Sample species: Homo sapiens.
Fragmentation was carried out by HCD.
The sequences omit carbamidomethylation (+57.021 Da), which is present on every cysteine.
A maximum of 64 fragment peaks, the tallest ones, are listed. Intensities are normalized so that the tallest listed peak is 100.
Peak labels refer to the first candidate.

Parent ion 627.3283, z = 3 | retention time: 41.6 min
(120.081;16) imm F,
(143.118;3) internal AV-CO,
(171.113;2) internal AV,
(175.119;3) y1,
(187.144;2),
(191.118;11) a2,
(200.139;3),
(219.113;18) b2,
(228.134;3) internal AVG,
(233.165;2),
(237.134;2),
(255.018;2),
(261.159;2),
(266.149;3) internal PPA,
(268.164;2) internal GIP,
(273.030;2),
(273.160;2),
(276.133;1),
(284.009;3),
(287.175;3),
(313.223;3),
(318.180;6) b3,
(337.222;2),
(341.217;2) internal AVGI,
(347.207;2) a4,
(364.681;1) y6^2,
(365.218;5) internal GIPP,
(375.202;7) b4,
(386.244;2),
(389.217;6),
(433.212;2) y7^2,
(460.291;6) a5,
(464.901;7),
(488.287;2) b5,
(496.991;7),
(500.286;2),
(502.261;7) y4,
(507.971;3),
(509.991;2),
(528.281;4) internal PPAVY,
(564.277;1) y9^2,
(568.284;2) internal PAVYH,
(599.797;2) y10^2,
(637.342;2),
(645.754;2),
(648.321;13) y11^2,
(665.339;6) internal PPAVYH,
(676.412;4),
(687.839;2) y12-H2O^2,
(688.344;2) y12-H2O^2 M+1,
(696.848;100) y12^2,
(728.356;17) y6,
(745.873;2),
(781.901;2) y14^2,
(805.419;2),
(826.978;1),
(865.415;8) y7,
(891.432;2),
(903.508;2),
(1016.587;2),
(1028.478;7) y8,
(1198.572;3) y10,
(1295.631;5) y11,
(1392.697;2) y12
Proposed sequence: FAVGIPPAVYHPEPTER
Match probability: 0.99
Modifications: none
Calculated mass: 1878.9628 Da
Precursor mass error: +0.1 ppm
Share of listed intensity explained: 79%